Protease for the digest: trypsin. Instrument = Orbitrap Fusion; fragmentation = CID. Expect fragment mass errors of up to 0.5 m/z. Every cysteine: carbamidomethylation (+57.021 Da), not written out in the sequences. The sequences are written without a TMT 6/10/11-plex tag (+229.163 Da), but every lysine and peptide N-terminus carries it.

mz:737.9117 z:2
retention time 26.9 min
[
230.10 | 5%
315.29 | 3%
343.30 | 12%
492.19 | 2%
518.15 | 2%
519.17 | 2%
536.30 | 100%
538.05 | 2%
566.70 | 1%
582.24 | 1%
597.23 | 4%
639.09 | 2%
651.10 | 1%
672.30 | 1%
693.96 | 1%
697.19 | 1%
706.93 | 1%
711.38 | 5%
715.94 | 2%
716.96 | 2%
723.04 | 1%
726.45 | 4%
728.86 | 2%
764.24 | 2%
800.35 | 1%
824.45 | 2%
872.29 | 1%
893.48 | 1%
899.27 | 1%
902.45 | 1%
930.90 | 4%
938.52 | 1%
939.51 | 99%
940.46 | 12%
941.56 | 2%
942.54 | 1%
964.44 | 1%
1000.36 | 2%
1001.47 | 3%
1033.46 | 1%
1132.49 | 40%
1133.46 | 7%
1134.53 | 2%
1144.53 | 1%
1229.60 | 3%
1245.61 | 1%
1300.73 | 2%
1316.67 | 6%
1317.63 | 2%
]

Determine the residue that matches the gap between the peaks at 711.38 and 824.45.
Difference 113.07, in line with leucine or isoleucine (L/I) (residue mass 113.08).

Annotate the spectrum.
- y4, 536.30
- y6, 764.24
- y10, 1132.49
- b1, 343.30
- b5, 711.38
- b6, 824.45
- b7, 939.51
- y4-NH3, 519.17
- a1, 315.29
- precursor-H2O^2+, 728.86
- b7 isotope, 940.46
- y10 isotope, 1133.46

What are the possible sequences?
LPAAEIDPTYR
Estimated probability: 0.99

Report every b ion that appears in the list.
b1, b5, b6 and b7.

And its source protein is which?
Glycerol-3-phosphate transporter (glpT, P08194), residues 14 to 24.